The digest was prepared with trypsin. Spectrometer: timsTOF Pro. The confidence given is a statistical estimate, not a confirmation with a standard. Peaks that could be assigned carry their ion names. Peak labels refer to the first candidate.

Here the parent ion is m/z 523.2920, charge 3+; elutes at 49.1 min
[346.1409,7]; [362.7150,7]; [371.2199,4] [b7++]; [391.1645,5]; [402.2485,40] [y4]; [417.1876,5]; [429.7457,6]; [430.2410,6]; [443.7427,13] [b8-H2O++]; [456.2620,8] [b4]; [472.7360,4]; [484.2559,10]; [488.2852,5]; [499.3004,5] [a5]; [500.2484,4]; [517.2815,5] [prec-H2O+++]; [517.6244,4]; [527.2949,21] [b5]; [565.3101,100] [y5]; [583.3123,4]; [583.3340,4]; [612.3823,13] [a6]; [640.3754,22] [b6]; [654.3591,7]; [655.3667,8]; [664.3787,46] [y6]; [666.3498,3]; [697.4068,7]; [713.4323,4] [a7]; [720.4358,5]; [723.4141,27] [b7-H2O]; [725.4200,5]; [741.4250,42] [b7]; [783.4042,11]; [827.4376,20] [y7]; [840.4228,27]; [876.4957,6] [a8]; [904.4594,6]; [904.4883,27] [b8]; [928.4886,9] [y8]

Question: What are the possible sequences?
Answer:
1. RGEIALTYVYGIGR | 99%

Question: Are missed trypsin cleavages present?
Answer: Cleavage did not occur after R1; the total is 1.

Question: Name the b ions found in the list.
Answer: b4, b5, b6, b7 and b8.

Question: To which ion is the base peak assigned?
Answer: Peak m/z 565.3101 -> y5: the last 5 residues (YGIGR), charge 1+.